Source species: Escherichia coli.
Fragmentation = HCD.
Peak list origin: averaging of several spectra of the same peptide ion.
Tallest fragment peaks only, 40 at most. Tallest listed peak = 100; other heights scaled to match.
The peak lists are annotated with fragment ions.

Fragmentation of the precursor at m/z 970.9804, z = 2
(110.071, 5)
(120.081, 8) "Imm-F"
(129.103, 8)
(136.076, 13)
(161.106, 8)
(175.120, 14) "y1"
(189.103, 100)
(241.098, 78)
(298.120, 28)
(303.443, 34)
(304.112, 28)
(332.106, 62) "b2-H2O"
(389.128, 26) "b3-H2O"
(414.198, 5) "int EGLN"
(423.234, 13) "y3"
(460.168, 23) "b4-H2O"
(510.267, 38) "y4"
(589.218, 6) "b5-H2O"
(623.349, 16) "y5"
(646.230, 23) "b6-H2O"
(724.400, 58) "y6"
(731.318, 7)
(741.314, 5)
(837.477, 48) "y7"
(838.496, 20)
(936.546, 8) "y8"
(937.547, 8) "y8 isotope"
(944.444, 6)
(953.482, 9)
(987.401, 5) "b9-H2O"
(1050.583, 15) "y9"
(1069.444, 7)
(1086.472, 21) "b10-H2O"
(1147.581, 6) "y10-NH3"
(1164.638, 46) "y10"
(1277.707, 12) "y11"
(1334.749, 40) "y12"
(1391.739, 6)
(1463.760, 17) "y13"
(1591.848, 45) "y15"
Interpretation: (+42.01)-FC(+57.02)GAEGLNNVITLSTFR, 0.99
Modified residues: acetylation on the N-terminus and carbamidomethylation on C2
Molecular formula: C85H133N23O27S
Theoretical neutral mass: 1939.9462 Da
Matched intensity: 61%
Backbone bonds with an ion: 13 of 16
Source protein: Thiol peroxidase (tpx, P0A862)
Residues: 94-110
Residues whose order the peaks leave open: F1-C2, G3-A4, T15-F16